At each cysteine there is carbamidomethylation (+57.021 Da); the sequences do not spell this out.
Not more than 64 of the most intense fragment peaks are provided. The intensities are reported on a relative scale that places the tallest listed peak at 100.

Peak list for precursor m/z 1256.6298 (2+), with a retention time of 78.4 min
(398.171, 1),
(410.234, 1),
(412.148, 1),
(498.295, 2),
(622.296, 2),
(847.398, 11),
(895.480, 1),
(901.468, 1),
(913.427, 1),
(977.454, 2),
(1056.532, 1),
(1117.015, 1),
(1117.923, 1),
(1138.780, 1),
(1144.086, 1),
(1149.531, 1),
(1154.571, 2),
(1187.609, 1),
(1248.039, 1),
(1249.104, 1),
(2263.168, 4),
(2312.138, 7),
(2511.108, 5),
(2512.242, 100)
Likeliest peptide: LSPAQLGDICVGNVLQPGAGATM[+15.9949]AR [0.90]
PTMs: oxidation on M23
Molecular formula: C105H178N32O35S2
Share of listed intensity explained: 82%
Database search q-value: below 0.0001
Protein match: Acetyl-CoA acyltransferase 1 (ACAA1, Q3ZC41)
Location: 78-102
Organism: Bos taurus
Neutral mass: 2511.245 Da
Residues the ladder does not order: L1-S2, P3-I9, C10-V11, G12-N13, V14-Q16, P17-A19, G20-R25
What each peak is:
622.296  y6+
847.398  y9+
895.480  b9+
1154.571  b11+
1187.609  y12+
2312.138  y23+
2512.242  p+

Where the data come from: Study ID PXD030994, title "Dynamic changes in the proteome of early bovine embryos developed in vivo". Sample organism: Bos taurus. Conditions of this sample: strain: Holstein (donor dams); material: pooled embryos; setting: developed in vivo; time: 8-12 cell stage. Digestion of the proteins employed trypsin. MS used: timsTOF Pro.